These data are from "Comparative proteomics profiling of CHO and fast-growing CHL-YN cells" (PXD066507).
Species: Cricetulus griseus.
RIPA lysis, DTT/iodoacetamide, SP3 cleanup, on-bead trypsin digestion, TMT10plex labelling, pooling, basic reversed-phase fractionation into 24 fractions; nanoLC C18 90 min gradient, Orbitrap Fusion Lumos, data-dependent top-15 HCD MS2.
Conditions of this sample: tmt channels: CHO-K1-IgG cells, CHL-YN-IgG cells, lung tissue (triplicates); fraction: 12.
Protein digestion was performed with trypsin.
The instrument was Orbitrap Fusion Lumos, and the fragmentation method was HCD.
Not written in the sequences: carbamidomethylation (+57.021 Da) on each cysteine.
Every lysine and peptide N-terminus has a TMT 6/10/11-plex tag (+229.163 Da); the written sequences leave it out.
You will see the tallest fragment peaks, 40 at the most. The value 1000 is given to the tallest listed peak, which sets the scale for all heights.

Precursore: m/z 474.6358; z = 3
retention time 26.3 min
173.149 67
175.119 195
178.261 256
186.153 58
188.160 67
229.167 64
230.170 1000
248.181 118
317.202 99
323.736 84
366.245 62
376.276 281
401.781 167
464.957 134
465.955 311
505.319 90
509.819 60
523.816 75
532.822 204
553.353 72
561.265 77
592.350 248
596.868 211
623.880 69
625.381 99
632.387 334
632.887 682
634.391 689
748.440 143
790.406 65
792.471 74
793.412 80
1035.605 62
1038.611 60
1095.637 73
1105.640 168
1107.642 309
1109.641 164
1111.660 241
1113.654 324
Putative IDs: {"SKGVSEK": 0.90}
Backbone bonds with an ion: 6 of 6
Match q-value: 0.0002
Measured neutral mass: 1420.886 Da
Residues whose order the peaks leave open: none
Annotated peaks:
- tag ion, 230.170
- y1, 376.276
- y3, 592.350
- y5, 748.440
- b1, 317.202
- y2, 505.319
- b6^2, 523.816
- y6^2, 553.353
- b3^2, 366.245